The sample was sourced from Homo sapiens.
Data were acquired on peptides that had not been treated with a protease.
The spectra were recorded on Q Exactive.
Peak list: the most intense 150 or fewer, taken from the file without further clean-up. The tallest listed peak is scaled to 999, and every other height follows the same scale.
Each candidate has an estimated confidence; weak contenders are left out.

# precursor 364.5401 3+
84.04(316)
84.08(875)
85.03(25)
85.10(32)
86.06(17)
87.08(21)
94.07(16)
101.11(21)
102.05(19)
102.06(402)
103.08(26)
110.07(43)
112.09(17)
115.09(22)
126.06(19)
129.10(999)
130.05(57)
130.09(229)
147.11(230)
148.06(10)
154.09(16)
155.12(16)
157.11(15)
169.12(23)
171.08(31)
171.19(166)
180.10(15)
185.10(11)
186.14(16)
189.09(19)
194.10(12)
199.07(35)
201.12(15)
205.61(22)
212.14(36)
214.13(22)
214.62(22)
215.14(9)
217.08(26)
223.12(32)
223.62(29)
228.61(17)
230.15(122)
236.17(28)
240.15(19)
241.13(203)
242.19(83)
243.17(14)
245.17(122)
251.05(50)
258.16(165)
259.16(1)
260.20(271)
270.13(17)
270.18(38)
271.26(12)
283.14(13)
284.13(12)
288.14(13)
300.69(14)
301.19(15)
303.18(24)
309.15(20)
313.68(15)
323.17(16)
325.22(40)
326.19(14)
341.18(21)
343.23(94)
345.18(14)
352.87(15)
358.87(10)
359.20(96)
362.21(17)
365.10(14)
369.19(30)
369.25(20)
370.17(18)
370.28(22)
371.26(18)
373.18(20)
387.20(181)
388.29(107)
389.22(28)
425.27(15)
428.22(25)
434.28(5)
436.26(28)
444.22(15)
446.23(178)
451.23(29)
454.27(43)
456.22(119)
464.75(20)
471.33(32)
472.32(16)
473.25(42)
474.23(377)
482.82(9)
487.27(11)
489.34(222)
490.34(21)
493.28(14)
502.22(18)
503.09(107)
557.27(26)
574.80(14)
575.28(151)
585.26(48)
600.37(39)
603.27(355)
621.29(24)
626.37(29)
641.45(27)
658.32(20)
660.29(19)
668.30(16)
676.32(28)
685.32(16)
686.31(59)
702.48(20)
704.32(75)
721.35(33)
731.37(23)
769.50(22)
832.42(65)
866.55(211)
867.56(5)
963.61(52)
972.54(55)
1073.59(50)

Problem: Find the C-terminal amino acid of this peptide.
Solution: Lysine [K].

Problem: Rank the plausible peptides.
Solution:
1. TRESETKLK: 0.99

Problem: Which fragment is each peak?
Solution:
84.04  imm(E-H2O)
84.08  imm(K-NH3)
101.11  imm(K)
102.06  imm(E)
112.09  imm(R-NH3)
129.10  y1-H2O
130.09  y1-NH3
147.11  y1
186.14  y3-NH3++
194.10  b3++
228.61  b4-H2O++
236.17  y4-H2O++
240.15  b2-H2O
241.13  b2-NH3
242.19  y2-H2O
243.17  y2-NH3
245.17  y4++
258.16  b2
259.16  b2 M+1
260.20  y2
300.69  y5-H2O++
325.22  internal-TKL-H2O
343.23  internal-TKL
358.87  precursor-NH3+++
359.20  a3
369.19  b3-H2O
370.17  b3-NH3
370.28  y3-H2O
371.26  y3-NH3
373.18  internal-RES
387.20  b3
388.29  y3
446.23  a4
456.22  b4-H2O
471.33  y4-H2O
473.25  b8++
474.23  b4
487.27  y8-NH3++
489.34  y4
490.34  y4 M+1
502.22  internal-RESE
575.28  a5
585.26  b5-H2O
600.37  y5-H2O
603.27  b5
676.32  a6
686.31  b6-H2O
704.32  b6
832.42  b7
972.54  y8-H2O

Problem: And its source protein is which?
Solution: Clusterin (CLU, P10909), residues 88 to 96.